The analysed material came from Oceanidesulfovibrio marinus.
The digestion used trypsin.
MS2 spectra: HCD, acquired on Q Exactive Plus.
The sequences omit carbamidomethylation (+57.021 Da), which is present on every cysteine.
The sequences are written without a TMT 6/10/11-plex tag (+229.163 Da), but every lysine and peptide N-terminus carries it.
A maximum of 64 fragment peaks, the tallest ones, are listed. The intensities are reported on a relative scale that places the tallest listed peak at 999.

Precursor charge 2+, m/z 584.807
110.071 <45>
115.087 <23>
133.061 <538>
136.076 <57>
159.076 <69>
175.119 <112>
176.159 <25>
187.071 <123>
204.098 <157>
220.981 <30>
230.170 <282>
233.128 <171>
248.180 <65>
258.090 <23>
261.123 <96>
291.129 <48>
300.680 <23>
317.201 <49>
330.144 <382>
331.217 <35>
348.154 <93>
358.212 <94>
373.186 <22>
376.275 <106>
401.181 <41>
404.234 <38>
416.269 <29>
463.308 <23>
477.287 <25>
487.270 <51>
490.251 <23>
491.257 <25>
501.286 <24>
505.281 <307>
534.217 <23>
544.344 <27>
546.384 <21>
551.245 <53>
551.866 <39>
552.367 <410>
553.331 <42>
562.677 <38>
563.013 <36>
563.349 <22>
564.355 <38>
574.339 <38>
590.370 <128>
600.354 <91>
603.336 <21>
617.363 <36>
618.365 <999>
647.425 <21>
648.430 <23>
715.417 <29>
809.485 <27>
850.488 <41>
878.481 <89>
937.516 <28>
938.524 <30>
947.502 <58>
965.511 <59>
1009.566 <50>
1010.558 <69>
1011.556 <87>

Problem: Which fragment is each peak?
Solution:
  133.061 y1
  204.098 y2
  291.129 y3
  551.245 y5
  317.201 b1
  404.234 b2
  505.281 b3
  618.365 b4
  715.417 b5
  878.481 b6
  965.511 b7
  187.071 y2-NH3
  534.217 y5-NH3
  487.270 b3-H2O
  600.354 b4-H2O
  947.502 b7-H2O
  477.287 a3
  590.370 a4
  850.488 a6
  937.516 a7
  159.076 internal-SA
  233.128 internal-PY-CO
  261.123 internal-PY
  330.144 internal-PYS-H2O
  348.154 internal-PYS
  136.076 immonium Y
  230.170 whole tag
  938.524 a7 isotope

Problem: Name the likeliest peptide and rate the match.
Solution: SSTLPYSAN 99%

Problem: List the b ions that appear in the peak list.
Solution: b1, b2, b3, b4, b5, b6 and b7.

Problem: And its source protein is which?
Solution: VCBS repeat-containing protein (E8L03_15220, A0ABX6NKH0), residues 211 to 219 (shared; other genes: 1).